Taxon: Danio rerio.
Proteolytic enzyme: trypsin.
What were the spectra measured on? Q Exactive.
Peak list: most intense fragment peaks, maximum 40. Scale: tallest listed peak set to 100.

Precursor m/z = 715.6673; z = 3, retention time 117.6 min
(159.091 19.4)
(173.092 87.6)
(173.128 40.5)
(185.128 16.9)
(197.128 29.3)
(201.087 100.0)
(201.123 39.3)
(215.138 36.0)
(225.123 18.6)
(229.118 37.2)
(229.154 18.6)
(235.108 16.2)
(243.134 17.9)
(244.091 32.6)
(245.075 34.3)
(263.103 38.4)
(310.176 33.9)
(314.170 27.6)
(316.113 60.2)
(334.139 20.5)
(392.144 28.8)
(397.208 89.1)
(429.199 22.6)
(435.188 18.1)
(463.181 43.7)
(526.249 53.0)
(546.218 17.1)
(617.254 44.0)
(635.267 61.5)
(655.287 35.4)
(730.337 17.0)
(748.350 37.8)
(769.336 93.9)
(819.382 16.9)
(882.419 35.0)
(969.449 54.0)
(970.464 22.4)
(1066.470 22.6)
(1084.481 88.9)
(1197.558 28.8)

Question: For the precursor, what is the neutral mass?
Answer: Evaluating 3 × (m/z − 1.00728) gives 2143.980 Da.

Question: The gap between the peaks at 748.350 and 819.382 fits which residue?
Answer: The distance between the peaks is 71.032, which fits the residue mass of alanine (A), 71.037.

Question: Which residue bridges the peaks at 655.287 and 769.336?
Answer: It works out to 114.049, which fits asparagine (N) (residue mass 114.043).

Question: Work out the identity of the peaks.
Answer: 173.092 -> b2; 173.128 -> SL-28 internal; 185.128 -> AI internal; 201.087 -> EA internal; 201.123 -> SL internal; 215.138 -> EL-28 internal; 225.123 -> EL-18 internal; 229.118 -> LD internal; 235.108 -> FD-28 internal; 243.134 -> EL internal; 244.091 -> NE internal; 245.075 -> DE internal; 263.103 -> FD internal; 310.176 -> y2; 314.170 -> EAI internal; 316.113 -> DEA internal; 334.139 -> AFD internal; 392.144 -> FDE internal; 397.208 -> y3; 429.199 -> DEAI internal; 435.188 -> b4; 463.181 -> AFDE internal; 526.249 -> y4; 546.218 -> b5-18; 617.254 -> b6-18; 635.267 -> b6; 655.287 -> y5; 730.337 -> b7-18; 748.350 -> b7; 769.336 -> y6; 819.382 -> b8; 882.419 -> y7; 969.449 -> y8; 1066.470 -> y9-18; 1084.481 -> y9; 1197.558 -> y10

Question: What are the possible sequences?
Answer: TAFDEAIAELDSLNEESYK
Match confidence: confident

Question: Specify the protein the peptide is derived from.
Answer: Tyrosine 3-monooxygenase/tryptophan 5-monooxygenase activation protein, beta polypeptide like (ywhabl, Q6PC82), residues 194 to 212.

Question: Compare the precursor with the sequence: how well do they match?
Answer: Using the theoretical m/z of 715.6672, one obtains an error of +0.2 ppm.

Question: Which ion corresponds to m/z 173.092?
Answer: Assignment for m/z 173.092: b2, i.e. the first 2 residues (TA), charge 1+.

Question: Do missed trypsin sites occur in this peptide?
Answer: No missed cleavages.